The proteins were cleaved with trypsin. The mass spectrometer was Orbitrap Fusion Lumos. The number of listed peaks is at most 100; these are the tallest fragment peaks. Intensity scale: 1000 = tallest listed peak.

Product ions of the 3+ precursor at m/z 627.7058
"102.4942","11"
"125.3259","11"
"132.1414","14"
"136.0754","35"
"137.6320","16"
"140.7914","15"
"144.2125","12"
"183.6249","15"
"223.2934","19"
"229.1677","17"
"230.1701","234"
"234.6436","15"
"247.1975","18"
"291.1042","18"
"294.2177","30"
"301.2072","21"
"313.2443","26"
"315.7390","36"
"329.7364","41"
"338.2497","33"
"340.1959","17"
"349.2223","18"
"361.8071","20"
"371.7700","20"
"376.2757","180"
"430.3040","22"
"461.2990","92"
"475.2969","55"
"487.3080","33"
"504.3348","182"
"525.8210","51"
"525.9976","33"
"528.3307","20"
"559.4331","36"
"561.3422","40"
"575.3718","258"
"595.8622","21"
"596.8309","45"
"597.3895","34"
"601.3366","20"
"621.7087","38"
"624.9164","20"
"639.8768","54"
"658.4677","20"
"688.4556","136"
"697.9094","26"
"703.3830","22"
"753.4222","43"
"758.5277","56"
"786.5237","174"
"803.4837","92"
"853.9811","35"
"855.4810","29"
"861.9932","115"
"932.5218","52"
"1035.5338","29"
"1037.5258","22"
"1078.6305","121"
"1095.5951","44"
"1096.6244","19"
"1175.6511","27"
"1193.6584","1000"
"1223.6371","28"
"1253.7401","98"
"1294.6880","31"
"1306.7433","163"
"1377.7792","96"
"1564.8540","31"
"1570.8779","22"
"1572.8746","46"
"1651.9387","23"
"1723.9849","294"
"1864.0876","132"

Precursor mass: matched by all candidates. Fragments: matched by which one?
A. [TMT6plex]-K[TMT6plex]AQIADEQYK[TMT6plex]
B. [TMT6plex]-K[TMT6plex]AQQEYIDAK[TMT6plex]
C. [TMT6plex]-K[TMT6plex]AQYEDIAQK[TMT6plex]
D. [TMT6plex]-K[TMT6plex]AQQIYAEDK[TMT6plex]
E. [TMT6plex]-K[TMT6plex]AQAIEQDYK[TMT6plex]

C

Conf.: very high
Interpreted peaks: 376.2757 -> y1, 504.3348 -> y2, 575.3718 -> y3, 688.4556 -> y4, 803.4837 -> y5, 932.5218 -> y6, 1095.5951 -> y7, 1223.6371 -> y8, 1294.6880 -> y9, 294.2177 -> b1 2+, 658.4677 -> b2, 329.7364 -> b2 2+, 786.5237 -> b3, 475.2969 -> b4 2+, 1078.6305 -> b5, 1193.6584 -> b6, 1306.7433 -> b7, 1377.7792 -> b8, 753.4222 -> b9 2+, 487.3080 -> y2-NH3, 1175.6511 -> b6-H2O, 559.4331 -> a1, 758.5277 -> a3, 621.7087 -> precursor-H2O 3+, 136.0754 -> imm. Y, 230.1701 -> cleaved tag